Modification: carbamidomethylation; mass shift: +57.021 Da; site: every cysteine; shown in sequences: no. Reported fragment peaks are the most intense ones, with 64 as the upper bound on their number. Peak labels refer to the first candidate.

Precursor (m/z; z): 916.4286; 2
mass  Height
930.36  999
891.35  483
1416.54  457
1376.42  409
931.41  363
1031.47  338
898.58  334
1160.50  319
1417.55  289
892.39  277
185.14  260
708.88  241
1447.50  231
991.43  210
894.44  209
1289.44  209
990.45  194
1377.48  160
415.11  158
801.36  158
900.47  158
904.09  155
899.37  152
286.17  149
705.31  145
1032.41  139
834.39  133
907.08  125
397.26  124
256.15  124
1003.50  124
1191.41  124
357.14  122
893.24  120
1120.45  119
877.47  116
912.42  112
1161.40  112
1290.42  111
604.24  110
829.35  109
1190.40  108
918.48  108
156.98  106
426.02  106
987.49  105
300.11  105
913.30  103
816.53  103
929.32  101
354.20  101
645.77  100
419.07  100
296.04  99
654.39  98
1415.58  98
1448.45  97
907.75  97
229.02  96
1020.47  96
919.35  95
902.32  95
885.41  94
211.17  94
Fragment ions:
* 156.98 = b(2)
* 185.14 = y(1)
* 256.15 = y(2) or b(3)
* 357.14 = a(4)
* 604.24 = y(6)
* 654.39 = b(7)-H2O
* 705.31 = y(7)
* 801.36 = b(8)
* 902.32 = b(9)
* 912.42 = y(9)-H2O
* 930.36 = y(9)
* 931.41 = y(9) M+1
* 1031.47 = y(10)
* 1032.41 = y(10) M+1
* 1160.50 = y(11)
* 1161.40 = y(11) M+1
* 1289.44 = y(12)
* 1290.42 = y(12) M+1
* 1376.42 = y(13)
* 1377.48 = y(13) M+1
* 1447.50 = y(14)
* 1448.45 = y(14) M+1
Sequences that fit:
#1 VGVEASEETPQTSSSSAR[Label:13C(6)15N(4)] (prob. 99%)
Formula: C66[13C]6H120N18[15N]4O33 | Calculated mass: 1830.8471 Da | Bonds covered: 10 of 17 | Protein: GRB10-interacting GYF protein 2 (GIGYF2, Q6Y7W6) | Position in protein: 362-379 | Measured neutral mass: 1830.843 Da

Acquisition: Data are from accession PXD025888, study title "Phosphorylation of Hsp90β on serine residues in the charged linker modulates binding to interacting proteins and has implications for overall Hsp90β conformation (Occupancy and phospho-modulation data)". Origin (species): Homo sapiens. Instrument for these spectra: Orbitrap Fusion. Expect fragment mass errors of up to 0.5 m/z.